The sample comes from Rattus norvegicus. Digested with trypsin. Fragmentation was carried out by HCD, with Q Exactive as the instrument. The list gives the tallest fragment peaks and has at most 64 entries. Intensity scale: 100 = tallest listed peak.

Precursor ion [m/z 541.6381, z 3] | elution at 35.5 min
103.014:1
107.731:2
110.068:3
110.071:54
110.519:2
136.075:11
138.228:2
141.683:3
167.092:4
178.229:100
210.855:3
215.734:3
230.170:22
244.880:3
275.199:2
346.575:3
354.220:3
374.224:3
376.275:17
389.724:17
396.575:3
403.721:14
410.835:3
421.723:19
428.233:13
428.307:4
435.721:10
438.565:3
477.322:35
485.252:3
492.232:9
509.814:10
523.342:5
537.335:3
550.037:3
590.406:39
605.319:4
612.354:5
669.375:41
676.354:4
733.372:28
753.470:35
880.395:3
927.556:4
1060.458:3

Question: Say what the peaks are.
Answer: 376.275 [y1 +K[+229.1629]], 477.322 [y2 +T], 590.406 [y3 +L], 753.470 [y4 +Y], 492.232 [b2 +[+229.1629]-M[+15.9949]D], 605.319 [b3 +L], 676.354 [b4 +A], 733.372 [b5 +G], 435.721 [b6(2+) +H], 428.233 [b2-64], 612.354 [b4-64], 669.375 [b5-64], 110.071 [imm. H], 136.075 [imm. Y], 230.170 [whole tag]

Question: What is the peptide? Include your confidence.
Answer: [+229.1629]-M[+15.9949]DLAGHYLTK[+229.1629]
Chance of being right: 99%